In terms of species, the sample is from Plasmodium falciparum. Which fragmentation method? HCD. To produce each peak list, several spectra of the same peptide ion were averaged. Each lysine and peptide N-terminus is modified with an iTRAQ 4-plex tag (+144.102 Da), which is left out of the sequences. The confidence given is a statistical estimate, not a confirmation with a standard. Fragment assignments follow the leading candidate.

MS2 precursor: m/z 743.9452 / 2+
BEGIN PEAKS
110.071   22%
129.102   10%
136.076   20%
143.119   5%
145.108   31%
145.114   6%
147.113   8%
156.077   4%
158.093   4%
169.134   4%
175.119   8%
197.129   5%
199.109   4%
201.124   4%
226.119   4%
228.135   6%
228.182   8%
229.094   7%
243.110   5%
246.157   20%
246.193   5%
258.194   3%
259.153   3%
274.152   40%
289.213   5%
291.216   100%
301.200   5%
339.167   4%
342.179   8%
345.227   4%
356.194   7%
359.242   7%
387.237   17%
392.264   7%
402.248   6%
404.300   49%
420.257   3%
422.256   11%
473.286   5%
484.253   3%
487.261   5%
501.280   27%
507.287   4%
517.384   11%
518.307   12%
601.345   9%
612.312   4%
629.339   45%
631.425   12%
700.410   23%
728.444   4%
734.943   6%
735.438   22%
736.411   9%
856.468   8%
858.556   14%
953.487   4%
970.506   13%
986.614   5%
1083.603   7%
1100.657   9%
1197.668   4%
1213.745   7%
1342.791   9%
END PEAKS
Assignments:
291.216  y1 +K
404.300  y2 +I
517.384  y3 +I
631.425  y4 +N
858.556  y6 +IN
986.614  y7 +Q
1100.657  y8 +N
1213.745  y9 +I
274.152  b1 +E
387.237  b2 +I
501.280  b3 +N
629.339  b4 +Q
856.468  b6 +IN
970.506  b7 +N
1083.603  b8 +I
728.444  y5-NH3
484.253  b3-NH3
612.312  b4-NH3
953.487  b7-NH3
246.157  a1
359.242  a2
473.286  a3
601.345  a4
734.943  p-H2O++
735.438  p-NH3++
228.135  IN internal
229.094  NN internal
243.110  NQ internal
342.179  INN internal
356.194  INQ internal
145.108  cleaved tag
Candidate sequences: {"EINQINNIIK": "99%"}
Calculated mass: 1485.8759 Da | Intensity explained: 68% | Bond coverage: 8 of 9 | Stretches of unproven order: I5-N6